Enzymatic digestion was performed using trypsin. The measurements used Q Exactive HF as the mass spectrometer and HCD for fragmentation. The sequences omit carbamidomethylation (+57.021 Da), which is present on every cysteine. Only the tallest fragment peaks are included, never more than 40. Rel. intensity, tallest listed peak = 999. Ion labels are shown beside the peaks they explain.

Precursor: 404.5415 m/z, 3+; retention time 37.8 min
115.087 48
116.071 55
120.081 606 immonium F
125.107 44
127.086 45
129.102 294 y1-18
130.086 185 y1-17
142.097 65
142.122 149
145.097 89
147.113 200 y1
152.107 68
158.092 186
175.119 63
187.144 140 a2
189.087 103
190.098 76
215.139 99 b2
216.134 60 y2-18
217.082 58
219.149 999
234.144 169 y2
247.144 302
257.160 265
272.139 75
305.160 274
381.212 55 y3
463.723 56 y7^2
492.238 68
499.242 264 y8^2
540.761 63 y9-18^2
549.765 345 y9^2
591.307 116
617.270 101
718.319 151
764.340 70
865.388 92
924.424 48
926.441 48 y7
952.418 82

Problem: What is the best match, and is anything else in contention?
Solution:
  LTAMREEFSK - 99%

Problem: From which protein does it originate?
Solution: Acetyl-coenzyme A carboxylase carboxyl transferase subunit alpha, chloroplastic (CAC3, Q9LD43, Arabidopsis thaliana), residues 491 to 500 (shared; other genes: 1).

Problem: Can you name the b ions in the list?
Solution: b2.